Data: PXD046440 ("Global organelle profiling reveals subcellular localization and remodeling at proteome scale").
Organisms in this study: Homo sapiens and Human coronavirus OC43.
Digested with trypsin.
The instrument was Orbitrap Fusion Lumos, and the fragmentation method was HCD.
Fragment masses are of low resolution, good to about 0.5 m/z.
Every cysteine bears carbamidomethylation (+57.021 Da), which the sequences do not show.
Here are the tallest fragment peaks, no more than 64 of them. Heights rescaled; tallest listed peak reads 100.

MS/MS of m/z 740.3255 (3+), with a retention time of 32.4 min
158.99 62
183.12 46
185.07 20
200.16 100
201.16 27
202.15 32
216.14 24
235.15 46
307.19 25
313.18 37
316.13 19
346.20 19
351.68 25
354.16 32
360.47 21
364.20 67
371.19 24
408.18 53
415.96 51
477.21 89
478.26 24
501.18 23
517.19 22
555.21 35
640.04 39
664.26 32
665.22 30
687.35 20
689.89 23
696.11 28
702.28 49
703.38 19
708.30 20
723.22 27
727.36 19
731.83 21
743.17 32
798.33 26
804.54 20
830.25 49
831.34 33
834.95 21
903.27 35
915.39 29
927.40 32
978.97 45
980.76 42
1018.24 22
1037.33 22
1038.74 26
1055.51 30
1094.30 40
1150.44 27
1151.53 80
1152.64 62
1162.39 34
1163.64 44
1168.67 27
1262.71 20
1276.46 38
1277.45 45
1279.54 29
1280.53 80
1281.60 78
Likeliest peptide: PHEIPQQLNGSDCGMFTCK
How sure: near certain
Modified residues: only the fixed ones | Chemical formula: C92H143N27O31S3 | Monoisotopic mass: 2217.9605 Da | Mass error: -2.6 ppm | Matched intensity: 34% | Bond coverage: 15 of 18 | Species: Homo sapiens | Order not fixed by the main ion series: P5-Q6, G10-S11, G14-M15
Annotation: 307.19 y2+ | 408.18 y3+ | 555.21 y4+ | 743.17 y6+ | 903.27 y7+ | 1018.24 y8+ | 1162.39 y10+ | 1276.46 y11+ | 708.30 y18+++ | 235.15 b2+ | 364.20 b3+ | 477.21 b4+ | 702.28 b6+ | 351.68 b6++ | 830.25 b7+ | 415.96 b7++ | 1037.33 b18++ | 346.20 b3-H2O+ | 478.26 b4+ isotope | 703.38 b6+ isotope | 831.34 b7+ isotope